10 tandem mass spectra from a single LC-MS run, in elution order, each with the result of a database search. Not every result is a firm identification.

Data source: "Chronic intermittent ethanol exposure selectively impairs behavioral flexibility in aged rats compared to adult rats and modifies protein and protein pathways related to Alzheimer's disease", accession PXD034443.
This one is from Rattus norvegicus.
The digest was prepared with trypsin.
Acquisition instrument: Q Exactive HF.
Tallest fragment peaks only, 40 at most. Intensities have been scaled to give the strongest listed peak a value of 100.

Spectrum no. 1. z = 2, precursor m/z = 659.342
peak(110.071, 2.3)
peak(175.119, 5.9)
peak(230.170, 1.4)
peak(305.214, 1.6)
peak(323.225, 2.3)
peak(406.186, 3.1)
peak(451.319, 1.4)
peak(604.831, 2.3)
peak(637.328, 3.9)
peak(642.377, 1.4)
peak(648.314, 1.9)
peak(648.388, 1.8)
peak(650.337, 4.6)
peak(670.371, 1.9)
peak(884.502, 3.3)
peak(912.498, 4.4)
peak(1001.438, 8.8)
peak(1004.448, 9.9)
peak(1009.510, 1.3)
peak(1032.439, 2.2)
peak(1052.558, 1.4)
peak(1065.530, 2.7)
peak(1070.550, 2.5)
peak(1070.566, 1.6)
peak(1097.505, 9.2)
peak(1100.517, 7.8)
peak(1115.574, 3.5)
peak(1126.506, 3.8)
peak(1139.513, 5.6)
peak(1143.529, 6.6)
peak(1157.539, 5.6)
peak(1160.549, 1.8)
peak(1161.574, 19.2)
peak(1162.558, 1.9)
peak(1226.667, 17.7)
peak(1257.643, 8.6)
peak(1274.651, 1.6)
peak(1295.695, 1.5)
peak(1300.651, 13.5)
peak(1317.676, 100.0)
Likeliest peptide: [TMTpro]-TLEIEAC[Carbamidomethyl]R and a sodium ion in place of a proton (+21.982 Da), position not fixed by the fragments - 0.35
Neutral mass: 1316.669 Da
Ions assigned:
1317.676: prec
175.119: y1
650.337: prec-18^2
912.498: b5
884.502: a5
406.186: y3
648.388: b3
305.214: cleaved tag

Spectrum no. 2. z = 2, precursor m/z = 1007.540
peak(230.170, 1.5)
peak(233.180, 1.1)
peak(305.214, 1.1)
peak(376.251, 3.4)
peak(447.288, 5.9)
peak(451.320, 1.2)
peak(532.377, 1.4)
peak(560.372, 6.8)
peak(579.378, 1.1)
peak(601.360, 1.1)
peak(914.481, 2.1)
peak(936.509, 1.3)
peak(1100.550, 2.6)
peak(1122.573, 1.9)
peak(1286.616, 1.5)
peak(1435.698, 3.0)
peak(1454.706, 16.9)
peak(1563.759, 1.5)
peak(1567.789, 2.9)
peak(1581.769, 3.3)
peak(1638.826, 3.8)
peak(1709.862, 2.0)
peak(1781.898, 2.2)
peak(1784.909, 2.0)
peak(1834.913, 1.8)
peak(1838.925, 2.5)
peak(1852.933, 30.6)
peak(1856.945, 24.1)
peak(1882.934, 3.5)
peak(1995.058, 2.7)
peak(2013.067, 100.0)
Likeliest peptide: [TMTpro]-AALPAGEGESPEGAK[TMTpro] plus a sodium ion in place of a proton (+21.982 Da), site not determined - 0.90
Neutral mass: 2013.065 Da
Ions assigned:
1454.706: y12
560.372: b3
447.288: b2
1638.826: y14
376.251: b1
1435.698: b12
1567.789: y13
1122.573: b9
1286.616: y10
1563.759: b14
532.377: a3
936.509: b7
451.320: y1
579.378: y3
305.214: cleaved tag

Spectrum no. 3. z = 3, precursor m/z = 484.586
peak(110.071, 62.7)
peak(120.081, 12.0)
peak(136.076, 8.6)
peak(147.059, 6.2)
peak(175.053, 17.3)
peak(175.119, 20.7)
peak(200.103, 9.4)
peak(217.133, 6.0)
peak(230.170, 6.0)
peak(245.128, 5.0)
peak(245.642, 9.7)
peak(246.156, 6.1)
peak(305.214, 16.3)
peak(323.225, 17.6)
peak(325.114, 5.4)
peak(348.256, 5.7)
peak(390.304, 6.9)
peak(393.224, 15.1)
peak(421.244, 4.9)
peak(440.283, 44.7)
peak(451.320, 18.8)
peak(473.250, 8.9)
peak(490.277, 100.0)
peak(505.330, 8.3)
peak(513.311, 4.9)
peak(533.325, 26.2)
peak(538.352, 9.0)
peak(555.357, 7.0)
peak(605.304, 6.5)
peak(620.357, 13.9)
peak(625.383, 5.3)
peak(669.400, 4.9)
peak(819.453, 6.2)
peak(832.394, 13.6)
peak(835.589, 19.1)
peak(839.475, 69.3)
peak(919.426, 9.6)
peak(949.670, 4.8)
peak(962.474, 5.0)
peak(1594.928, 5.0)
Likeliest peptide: [TMTpro]-DISGT[Dehydrated]SDPFAR - 0.55; alternatively [TMTpro]-DISGTS[Dehydrated]DPFAR - 0.35
The doubt is over which residue is modified.
Neutral mass: 1450.736 Da
Ions assigned for the leading candidate:
490.277: y4
533.325: b2
175.119: y1
305.214: cleaved tag
393.224: y3
620.357: b3
832.394: y8
120.081: imm(F)
245.642: y4^2
919.426: y9
473.250: y4-17
505.330: a2
605.304: y5
246.156: y2
217.133: int. PF-28
245.128: int. PF
962.474: b7

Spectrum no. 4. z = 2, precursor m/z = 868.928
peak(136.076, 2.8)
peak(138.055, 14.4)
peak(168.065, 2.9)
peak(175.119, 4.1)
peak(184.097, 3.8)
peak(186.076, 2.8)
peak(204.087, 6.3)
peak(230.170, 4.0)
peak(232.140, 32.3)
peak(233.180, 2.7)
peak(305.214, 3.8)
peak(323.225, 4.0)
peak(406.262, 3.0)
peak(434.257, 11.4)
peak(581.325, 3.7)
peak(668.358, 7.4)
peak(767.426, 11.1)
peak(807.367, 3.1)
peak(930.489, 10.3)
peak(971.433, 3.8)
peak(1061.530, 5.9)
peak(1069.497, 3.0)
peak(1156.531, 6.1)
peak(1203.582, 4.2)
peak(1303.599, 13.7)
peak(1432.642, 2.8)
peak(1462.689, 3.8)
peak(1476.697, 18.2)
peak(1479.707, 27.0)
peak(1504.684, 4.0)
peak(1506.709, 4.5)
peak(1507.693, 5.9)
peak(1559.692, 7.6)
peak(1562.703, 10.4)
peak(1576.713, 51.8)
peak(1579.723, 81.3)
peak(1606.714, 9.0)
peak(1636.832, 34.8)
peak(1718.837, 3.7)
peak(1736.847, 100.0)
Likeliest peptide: [TMTpro]-EFSVYMTK[Succinyl]DGR - 0.90
Calculated mass: 1735.8412 Da
Neutral mass: 1735.841 Da
Ions assigned:
1736.847: prec
232.140: y2
1303.599: y10
434.257: b1
767.426: b4
930.489: b5
668.358: b3
1156.531: y9
1061.530: b6
175.119: y1
305.214: cleaved tag
581.325: b2
807.367: y6
1069.497: y8
406.262: a1
136.076: imm(Y)

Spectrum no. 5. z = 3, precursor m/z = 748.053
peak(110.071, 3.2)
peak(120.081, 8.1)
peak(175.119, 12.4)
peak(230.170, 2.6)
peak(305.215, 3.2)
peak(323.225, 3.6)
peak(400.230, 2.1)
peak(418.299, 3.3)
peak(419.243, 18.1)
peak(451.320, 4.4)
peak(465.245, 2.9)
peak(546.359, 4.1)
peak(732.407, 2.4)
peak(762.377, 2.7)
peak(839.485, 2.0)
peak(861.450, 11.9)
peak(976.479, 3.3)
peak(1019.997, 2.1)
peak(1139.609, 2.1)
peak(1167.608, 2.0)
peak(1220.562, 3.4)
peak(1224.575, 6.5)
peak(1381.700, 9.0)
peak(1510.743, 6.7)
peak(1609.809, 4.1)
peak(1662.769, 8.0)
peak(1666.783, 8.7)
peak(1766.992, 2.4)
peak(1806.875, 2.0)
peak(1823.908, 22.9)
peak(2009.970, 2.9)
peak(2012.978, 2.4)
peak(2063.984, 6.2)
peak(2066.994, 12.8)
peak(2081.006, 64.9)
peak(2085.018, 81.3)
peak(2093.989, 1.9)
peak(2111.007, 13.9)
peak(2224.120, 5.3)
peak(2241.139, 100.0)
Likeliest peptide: no peptide assigned
Neutral mass: 2241.137 Da

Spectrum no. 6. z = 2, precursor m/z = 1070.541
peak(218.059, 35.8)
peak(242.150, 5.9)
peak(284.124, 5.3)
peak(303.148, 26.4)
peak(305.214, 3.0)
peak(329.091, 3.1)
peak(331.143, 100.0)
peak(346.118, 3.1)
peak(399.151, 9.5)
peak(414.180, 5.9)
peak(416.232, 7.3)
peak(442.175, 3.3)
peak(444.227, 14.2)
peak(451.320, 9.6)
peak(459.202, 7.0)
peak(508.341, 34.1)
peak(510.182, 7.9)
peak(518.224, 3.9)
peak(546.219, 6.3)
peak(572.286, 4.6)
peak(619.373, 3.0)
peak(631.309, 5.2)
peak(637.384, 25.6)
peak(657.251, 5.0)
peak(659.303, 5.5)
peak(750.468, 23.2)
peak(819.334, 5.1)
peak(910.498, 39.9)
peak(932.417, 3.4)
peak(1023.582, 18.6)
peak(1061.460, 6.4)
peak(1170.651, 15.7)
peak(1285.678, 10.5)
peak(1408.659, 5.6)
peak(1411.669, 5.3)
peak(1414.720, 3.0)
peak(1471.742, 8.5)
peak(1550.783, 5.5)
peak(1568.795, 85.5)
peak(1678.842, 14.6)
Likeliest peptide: C[Carbamidomethyl]GIIQPGEDFLC[Carbamidomethyl]LEGK[TMTpro] - 0.99
Calculated mass: 2139.0665 Da
Neutral mass: 2139.067 Da
Ions assigned:
331.143: b3
1568.795: y11
910.498: y5
218.059: b2
508.341: y2
303.148: a3
637.384: y3
750.468: y4
1023.582: y6
1170.651: y7
1678.842: y12-18
444.227: b4
1285.678: y8
451.320: y1
399.151: int. PGED
1471.742: y10
416.232: a4
546.219: int. PGEDF
242.150: int. IQ
659.303: int. PGEDFL
1550.783: y11-18
284.124: int. PGE
572.286: b5
305.214: cleaved tag
1414.720: y9
619.373: y3-18

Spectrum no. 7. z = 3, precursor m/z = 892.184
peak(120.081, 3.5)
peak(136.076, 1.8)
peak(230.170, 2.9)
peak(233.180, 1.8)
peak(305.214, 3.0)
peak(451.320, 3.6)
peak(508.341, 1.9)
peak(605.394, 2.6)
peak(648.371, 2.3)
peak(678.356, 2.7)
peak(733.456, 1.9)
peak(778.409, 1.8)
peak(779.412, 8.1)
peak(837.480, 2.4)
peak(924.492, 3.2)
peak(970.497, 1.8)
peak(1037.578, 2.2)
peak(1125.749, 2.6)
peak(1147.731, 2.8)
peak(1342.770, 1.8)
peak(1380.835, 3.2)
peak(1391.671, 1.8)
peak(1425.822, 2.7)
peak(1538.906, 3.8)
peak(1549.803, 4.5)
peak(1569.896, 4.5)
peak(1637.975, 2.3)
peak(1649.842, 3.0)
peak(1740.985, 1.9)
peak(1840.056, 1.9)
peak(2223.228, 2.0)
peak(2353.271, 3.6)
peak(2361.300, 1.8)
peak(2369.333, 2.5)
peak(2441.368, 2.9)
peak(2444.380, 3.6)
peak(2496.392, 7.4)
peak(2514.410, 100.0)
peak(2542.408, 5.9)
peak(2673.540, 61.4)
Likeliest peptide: [TMTpro]-GMGGAFVLVLYDEIK[TMTpro]K[TMTpro], carrying a sodium ion in place of a proton (+21.982 Da) at an undetermined site - 0.40
Neutral mass: 2673.530 Da
Ions assigned:
1549.803: b12
1538.906: y7
451.320: y1
120.081: imm(F)
924.492: b7
305.214: cleaved tag
1425.822: y6
678.356: b5
1125.749: y4
1637.975: y8
1037.578: b8
136.076: imm(Y)

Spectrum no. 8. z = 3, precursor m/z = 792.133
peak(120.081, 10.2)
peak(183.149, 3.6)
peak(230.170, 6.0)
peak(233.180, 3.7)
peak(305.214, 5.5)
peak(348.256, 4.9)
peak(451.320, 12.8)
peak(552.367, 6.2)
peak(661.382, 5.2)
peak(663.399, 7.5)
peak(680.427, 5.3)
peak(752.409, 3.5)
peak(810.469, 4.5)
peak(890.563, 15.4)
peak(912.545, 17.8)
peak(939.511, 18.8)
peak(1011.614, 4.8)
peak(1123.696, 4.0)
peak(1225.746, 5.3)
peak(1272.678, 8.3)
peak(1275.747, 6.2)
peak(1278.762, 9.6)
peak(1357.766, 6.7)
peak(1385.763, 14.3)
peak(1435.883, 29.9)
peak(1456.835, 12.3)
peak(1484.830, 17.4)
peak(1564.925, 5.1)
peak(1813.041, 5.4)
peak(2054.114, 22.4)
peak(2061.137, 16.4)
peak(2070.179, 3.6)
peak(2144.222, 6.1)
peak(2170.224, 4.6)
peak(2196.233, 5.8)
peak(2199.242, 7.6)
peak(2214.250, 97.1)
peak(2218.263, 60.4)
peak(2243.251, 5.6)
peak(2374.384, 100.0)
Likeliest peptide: no reliable match
Neutral mass: 2373.377 Da

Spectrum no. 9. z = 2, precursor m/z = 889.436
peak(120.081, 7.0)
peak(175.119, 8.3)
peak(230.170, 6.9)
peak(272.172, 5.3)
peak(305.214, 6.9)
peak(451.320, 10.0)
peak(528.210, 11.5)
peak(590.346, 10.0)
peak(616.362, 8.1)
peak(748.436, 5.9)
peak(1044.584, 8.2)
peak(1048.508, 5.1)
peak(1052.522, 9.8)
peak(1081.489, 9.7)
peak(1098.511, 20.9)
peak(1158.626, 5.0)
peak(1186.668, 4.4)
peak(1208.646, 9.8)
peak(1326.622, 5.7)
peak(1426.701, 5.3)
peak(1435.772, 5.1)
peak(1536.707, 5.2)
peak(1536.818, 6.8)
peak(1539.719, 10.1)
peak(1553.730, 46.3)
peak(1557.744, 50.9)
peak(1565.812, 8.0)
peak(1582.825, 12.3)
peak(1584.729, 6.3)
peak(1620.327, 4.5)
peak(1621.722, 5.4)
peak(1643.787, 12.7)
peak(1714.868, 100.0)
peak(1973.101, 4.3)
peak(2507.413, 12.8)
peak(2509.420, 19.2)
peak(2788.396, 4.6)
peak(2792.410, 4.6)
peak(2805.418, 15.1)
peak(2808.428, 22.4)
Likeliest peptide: [TMTpro]-M[Oxidation]LDQTLLDLNEM and a sodium ion in place of a proton (+21.982 Da), position not fixed by the fragments - 0.40
Neutral mass: 1776.857 Da
Ions assigned:
1098.511: y9
528.210: y4
1081.489: y9-17
616.362: b3-64
305.214: cleaved tag
1326.622: y11
1186.668: b8-64

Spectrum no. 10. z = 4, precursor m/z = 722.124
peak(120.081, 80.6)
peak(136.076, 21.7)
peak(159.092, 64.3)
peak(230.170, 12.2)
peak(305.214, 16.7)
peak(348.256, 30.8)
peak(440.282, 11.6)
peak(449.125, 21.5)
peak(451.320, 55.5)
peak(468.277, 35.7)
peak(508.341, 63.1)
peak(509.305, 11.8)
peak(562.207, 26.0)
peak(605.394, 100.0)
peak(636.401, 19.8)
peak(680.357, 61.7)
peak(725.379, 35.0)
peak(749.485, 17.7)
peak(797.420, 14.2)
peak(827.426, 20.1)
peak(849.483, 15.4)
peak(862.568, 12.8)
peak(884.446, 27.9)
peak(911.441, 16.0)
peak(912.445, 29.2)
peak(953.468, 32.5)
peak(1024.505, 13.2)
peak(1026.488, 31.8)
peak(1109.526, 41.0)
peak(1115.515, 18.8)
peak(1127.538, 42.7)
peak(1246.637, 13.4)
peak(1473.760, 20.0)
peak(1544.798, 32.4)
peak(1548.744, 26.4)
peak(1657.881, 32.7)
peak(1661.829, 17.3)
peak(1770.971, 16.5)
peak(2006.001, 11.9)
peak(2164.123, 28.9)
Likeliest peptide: [TMTpro]-YPDFGC[Carbamidomethyl]ALLANLFASEGQPGK[TMTpro] and a sodium ion in place of a proton (+21.982 Da), position not fixed by the fragments - 0.90
Neutral mass: 2884.467 Da
Ions assigned:
605.394: y3
120.081: imm(F)
508.341: y2
680.357: b3
451.320: y1
468.277: b1
1657.881: y13
1544.798: y12
884.446: b5
136.076: imm(Y)
827.426: b4
1473.760: y11
1115.515: b7
305.214: cleaved tag
1770.971: y14
1246.637: y9
440.282: a1